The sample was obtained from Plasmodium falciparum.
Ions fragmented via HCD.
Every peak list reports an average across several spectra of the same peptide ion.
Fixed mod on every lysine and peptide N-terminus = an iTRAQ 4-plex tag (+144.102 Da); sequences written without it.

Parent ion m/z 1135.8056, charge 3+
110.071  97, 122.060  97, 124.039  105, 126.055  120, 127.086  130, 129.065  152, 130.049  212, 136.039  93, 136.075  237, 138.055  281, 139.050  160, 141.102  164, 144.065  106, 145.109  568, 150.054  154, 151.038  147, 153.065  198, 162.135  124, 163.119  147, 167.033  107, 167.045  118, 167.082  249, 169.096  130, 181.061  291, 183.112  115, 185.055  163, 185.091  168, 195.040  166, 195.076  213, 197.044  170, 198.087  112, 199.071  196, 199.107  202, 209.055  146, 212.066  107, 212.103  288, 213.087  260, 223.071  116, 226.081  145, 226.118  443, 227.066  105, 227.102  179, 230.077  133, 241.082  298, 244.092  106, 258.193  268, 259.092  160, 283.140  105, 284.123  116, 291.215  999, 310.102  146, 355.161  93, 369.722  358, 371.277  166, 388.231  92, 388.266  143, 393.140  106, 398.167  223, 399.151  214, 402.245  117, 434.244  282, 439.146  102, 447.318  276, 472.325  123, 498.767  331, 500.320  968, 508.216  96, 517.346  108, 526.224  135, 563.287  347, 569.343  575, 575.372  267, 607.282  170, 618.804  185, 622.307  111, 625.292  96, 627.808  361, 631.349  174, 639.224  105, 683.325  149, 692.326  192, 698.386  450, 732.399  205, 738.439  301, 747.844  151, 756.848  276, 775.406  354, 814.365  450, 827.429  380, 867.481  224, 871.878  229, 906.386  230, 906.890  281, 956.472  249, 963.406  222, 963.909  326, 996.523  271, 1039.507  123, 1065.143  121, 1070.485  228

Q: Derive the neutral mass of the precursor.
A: Mass (neutral) 3404.395 Da, computed as (m/z − 1.00728) × 3.

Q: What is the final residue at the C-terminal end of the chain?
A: Lysine, i.e. K.

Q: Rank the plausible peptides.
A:
* IIES(+79.97)EEETNINS(+79.97)DDEEEEEEYQRK [0.90]
* IIES(+79.97)EEET(+79.97)NINSDDEEEEEEYQRK [0.10]

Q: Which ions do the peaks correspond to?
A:
mz,ion
291.215,y1
500.320,b3
569.343,b4-H3PO4
145.109,intact tag
698.386,b5-H3PO4
814.365,y11^2
827.429,b6-H3PO4
627.808,y8^2
369.722,y4^2
563.287,y7^2
498.767,y6^2
963.909,y14-H3PO4^2 M+1
738.439,y4
241.082,int(EE-H2O)
434.244,y5^2
906.890,y13-H3PO4^2 M+1
447.318,y2
756.848,y10^2
996.523,y6
258.193,b1
575.372,y3
956.472,b7-H3PO4
136.075,imm Y
906.386,y13-H3PO4^2
871.878,y12^2
867.481,y5
963.406,y14-H3PO4^2
692.326,y9^2
618.804,y8-H2O^2
371.277,b2
259.092,int(EE)
747.844,y10-H2O^2
683.325,y9-H2O^2
472.325,a3

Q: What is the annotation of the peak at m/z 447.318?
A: The peak at m/z 447.318 comes from y2, that is, the last 2 residues (RK), charge 1+.

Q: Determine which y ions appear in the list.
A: y1, y2, y3, y4, y5, y6, y7, y8, y9, y10, y11 and y12.

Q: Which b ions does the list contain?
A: b1, b2 and b3.